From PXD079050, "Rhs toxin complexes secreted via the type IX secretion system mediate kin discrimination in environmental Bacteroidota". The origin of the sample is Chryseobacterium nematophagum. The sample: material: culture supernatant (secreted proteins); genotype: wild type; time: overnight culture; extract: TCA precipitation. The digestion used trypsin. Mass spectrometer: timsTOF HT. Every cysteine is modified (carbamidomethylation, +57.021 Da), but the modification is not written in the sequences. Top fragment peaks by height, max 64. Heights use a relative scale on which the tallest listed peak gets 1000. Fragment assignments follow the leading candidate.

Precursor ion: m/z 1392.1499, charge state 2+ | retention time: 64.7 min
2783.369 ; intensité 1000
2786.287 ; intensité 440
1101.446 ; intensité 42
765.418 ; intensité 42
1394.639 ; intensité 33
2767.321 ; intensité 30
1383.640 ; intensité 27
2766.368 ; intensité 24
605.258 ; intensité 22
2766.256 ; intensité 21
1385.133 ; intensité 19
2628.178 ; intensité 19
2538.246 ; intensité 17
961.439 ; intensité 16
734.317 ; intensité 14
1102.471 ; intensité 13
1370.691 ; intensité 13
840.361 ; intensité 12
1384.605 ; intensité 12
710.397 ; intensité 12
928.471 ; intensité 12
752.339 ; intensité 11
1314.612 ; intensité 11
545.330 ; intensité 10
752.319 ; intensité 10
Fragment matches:
mz,ion
545.330,y5
765.418,y7 +GY
928.471,y8 +Y
1370.691,y12
605.258,b6
752.319,b7 +F
1101.446,b10 +SDF
734.317,b7-H2O
1383.640,parent-NH3²⁺
Proposed peptide: GVADDFFSDFPQSSNQLYGYLEGVK 90%
Mass error: +3.2 ppm | Explained intensity: 10% | Bonds covered: 7 of 24 | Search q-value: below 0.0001 | Precursor neutral mass: 2782.285 Da